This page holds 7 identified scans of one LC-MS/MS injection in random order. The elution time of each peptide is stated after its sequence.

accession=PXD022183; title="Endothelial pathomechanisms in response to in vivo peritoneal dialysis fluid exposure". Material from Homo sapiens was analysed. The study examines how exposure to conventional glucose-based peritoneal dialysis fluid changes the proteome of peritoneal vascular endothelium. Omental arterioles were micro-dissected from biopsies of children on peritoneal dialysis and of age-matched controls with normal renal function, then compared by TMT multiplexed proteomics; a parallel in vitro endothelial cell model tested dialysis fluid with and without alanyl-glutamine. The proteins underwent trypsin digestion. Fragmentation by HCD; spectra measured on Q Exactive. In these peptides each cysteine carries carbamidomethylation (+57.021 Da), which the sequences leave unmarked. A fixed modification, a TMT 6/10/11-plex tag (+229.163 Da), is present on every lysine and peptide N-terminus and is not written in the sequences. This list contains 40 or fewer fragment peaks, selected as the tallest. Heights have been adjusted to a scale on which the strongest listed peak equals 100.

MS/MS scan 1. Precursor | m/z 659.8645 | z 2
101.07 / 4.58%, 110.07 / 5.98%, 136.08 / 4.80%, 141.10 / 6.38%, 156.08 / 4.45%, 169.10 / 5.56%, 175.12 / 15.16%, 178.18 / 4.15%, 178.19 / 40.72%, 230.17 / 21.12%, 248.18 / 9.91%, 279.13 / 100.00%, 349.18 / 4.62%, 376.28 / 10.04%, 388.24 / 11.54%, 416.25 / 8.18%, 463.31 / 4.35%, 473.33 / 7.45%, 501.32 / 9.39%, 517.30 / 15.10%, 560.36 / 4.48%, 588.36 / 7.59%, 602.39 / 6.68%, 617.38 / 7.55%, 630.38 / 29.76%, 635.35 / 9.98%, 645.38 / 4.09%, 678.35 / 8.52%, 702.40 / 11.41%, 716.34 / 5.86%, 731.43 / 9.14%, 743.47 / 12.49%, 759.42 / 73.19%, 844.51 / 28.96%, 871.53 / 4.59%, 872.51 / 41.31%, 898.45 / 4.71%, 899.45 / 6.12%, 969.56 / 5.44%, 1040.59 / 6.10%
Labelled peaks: y2 279.13, b2 388.24, b3 501.32, b4 588.36, b5 645.38, b6 702.40, b7 759.42, b8 872.51, b9 969.56, b10 1040.59, a3 473.33, a4 560.36, a5 617.38, a7 731.43, a8 844.51, int(PA-28) 141.10, int(PA) 169.10, imm(Y) 136.08, tag ion 230.17
Suggested sequence: ASISGGGLPAPY, probability 0.99
RT (min): 80.5

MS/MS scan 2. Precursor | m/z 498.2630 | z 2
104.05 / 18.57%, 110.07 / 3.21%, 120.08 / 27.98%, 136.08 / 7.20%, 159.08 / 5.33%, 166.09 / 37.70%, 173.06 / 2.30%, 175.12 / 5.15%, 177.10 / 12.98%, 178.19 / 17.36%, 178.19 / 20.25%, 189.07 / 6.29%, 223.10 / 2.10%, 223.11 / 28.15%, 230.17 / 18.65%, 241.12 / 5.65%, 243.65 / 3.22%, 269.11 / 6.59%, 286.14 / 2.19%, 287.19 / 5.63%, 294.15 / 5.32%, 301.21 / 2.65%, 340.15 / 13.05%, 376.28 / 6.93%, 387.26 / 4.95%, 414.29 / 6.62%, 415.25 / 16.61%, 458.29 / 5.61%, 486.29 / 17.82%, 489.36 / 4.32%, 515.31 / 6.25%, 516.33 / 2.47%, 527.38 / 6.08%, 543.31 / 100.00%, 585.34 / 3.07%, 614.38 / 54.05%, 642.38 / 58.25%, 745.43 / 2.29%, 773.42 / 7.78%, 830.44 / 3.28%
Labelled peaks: y1 166.09, y2 223.11, b1 287.19, b2 415.25, b3 486.29, b4 543.31, b5 642.38, b6 773.42, b7 830.44, a2 387.26, a3 458.29, a4 515.31, a5 614.38, a6 745.43, int(MG) 189.07, imm(M) 104.05, imm(F) 120.08, tag ion 230.17
Suggested sequence: GQAGVMGF, probability 0.99
RT (min): 82.9

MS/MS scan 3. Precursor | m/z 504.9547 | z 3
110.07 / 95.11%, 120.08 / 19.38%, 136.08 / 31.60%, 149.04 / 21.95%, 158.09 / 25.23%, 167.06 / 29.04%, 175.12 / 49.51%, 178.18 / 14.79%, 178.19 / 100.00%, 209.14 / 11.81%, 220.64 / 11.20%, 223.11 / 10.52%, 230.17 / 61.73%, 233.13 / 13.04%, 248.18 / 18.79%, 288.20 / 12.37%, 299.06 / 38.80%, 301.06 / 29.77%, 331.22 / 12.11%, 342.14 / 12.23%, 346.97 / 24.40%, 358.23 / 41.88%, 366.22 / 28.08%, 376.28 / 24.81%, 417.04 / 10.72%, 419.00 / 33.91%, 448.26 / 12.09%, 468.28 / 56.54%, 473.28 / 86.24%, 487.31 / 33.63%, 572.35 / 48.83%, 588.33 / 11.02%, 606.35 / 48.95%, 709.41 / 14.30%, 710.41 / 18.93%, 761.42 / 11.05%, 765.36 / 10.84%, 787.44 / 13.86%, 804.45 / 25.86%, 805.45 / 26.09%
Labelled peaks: y1 175.12, y4 473.28, y5 572.35, y6 709.41, b1 358.23, b3 606.35, b5 804.45, y1-17 158.09, b3-18 588.33, imm(H) 110.07, imm(F) 120.08, tag ion 230.17, b5 13C 805.45
Suggested sequence: QFTPTHVGLQR, probability 0.99
RT (min): 54.5

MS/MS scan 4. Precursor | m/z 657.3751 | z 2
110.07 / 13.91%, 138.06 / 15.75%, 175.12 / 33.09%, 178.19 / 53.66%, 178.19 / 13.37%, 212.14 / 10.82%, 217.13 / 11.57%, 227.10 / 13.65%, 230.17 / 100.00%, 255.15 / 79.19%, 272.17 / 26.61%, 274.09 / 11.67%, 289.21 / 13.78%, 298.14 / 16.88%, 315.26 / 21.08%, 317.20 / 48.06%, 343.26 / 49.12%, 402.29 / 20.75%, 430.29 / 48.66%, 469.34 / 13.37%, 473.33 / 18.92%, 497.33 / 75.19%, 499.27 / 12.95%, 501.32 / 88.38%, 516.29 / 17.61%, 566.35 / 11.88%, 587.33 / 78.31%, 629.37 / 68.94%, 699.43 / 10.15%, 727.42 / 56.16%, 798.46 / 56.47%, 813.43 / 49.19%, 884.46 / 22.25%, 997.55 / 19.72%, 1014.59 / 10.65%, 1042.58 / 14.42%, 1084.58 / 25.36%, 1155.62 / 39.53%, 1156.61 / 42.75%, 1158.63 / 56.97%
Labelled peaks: y1 175.12, y2 272.17, y4 516.29, y5 587.33, y7 813.43, y8 884.46, y9 997.55, b1 317.20, b2 430.29, b3 501.32, b5 727.42, b6 798.46, b8 1042.58, y2-17 255.15, a1 289.21, a2 402.29, a3 473.33, a5 699.43, a8 1014.59, int(PE) 227.10, int(APE) 298.14, tag ion 230.17
Suggested sequence: SLAPEAPFPR, probability 0.99
RT (min): 71.8

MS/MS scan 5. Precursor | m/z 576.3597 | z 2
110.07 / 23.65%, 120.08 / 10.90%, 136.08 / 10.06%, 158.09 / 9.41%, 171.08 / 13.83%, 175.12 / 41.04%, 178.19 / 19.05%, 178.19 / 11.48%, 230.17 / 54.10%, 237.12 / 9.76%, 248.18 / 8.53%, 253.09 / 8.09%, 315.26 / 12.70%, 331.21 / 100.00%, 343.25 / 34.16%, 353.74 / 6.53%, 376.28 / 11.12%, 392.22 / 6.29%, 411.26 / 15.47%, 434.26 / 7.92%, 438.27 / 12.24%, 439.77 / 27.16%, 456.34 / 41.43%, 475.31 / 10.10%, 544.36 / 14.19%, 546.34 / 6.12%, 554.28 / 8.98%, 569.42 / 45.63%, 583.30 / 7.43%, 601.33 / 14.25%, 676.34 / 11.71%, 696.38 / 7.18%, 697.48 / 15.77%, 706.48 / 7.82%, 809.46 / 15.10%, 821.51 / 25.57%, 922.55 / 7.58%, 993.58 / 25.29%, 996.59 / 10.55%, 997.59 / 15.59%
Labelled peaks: y1 175.12, y3 331.21, y5 583.30, y6 696.38, y7 809.46, b1 343.25, b2 456.34, b3 569.42, b4 706.48, b4^2+ 353.74, b5 821.51, b5^2+ 411.26, b6^2+ 439.77, y1-17 158.09, a1 315.26, int(HD) 253.09, imm(H) 110.07, tag ion 230.17
Suggested sequence: LLIHDGVR, probability 0.99
RT (min): 59.1

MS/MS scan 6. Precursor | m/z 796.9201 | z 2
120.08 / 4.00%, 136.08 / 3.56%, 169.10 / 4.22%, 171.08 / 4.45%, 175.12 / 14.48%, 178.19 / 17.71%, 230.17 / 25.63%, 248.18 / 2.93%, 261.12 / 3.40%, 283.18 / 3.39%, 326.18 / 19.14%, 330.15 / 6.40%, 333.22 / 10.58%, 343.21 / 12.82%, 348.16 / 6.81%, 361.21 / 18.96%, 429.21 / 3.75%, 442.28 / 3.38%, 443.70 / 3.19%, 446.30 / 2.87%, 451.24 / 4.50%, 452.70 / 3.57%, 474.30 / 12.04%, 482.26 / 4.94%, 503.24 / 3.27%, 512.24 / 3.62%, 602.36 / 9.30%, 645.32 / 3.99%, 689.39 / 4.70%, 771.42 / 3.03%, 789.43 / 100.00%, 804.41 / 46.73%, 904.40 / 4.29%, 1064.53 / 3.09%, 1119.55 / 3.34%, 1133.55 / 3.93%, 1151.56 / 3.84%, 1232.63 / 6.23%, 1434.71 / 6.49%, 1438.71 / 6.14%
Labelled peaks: y1 175.12, y3 343.21, y4 442.28, y7 789.43, y10 1119.55, y11 1232.63, b1 361.21, b2 474.30, b3 602.36, b4 689.39, b5 804.41, b7 1064.53, b8 1151.56, y3-17 326.18, y7-18 771.42, b8-18 1133.55, a1 333.22, a2 446.30, int(PA) 169.10, int(PY) 261.12, int(PYS-18) 330.15, int(PYS) 348.16, imm(Y) 136.08, tag ion 230.17
Suggested sequence: MLQSDPYSVPAR, probability 0.99
RT (min): 66.8

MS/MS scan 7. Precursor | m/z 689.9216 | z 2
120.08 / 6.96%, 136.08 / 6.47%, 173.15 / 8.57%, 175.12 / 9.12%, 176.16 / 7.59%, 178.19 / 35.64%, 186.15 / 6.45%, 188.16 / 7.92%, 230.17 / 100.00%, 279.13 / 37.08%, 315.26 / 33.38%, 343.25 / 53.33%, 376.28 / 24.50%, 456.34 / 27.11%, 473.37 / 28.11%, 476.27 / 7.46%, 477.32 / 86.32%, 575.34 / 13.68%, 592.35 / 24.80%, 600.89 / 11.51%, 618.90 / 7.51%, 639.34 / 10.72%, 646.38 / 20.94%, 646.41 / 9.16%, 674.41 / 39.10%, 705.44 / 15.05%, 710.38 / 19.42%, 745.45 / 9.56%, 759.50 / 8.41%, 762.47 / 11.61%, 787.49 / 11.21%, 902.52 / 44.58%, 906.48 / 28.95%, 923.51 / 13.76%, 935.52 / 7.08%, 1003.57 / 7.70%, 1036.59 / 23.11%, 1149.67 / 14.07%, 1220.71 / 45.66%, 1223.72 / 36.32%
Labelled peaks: y1 376.28, y2 477.32, y3 592.35, y4 705.44, y5 923.51, y6 1036.59, b1 343.25, b2 456.34, b3 674.41, b4 787.49, b5 902.52, b6 1003.57, y5-17 906.48, a1 315.26, a3 646.41, a4 759.50, tag ion 230.17
Suggested sequence: LLW[+31.9898]IDTK, probability 0.90
RT (min): 97.7